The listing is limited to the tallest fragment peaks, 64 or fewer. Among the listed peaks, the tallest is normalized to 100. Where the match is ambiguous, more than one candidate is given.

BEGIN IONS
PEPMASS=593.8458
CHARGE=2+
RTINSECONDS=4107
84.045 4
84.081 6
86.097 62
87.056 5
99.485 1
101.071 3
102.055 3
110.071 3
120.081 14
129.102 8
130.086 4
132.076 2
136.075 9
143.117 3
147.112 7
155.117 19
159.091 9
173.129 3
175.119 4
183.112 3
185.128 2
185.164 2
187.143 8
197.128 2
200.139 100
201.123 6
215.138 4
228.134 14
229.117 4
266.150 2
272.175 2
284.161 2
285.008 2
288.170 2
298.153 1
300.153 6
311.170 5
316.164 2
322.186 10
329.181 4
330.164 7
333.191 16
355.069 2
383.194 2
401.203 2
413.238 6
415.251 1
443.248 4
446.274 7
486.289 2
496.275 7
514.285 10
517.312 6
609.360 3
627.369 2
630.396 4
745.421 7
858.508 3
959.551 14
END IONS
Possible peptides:
1) (cam)-GITIDIALWK (medium, 70%)
2) something unlisted (very low, 30%)
Measured neutral mass: 1185.677 Da
Peaks accounted for: y1+ +K 147.11; y2+ +W 333.19; y3+ +L 446.27; y4+ +A 517.31; y5+ +I 630.40; y6+ +D 745.42; y7+ +I 858.51; y8+ +T 959.55; b2+ +(cam)-GI 228.13; b3+ +T 329.18; y1-H2O+ 129.10; y1-NH3+ 130.09; y2-NH3+ 316.16; b3-H2O+ 311.17; a1+ 87.06; a2+ 200.14; IA internal 185.13; IT-CO internal 187.14; IT-H2O internal 197.13; ID-CO internal 201.12; IT internal 215.14; ID internal 229.12; DIA internal 300.15; TID internal 330.16; IDIA internal 413.24; ITID internal 443.25; imm K-NH3 84.08; imm L/I 86.10; imm W 159.09

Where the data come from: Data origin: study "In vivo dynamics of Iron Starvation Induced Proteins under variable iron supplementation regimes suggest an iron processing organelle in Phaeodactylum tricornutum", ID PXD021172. The analysed material came from Phaeodactylum tricornutum. Recorded for this sample: material: cells. Proteolytic enzyme: trypsin. Analysis was carried out on Q Exactive Plus.